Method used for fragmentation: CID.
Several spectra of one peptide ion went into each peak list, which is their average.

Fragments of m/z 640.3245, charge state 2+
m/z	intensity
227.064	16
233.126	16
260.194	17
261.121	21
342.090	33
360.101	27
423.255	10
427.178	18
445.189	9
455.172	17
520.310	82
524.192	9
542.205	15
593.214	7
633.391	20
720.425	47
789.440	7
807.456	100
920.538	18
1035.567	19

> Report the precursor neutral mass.
Taking the proton mass 1.00728 off the m/z and then multiplying by 2 gives 1278.634 Da.

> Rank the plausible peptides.
EDDLSSLPYLK
ID confidence: near certain
Competing matches: none

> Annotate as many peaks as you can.
b2-18 227.06, internal PY-28 233.13, y2 260.19, internal PY 261.12, b3-18 342.09, b3 360.10, y3 423.26, b4-18 455.17, y4 520.31, b5-18 542.21, y5 633.39, y6 720.43, y7-18 789.44, y7 807.46, y8 920.54, y9 1035.57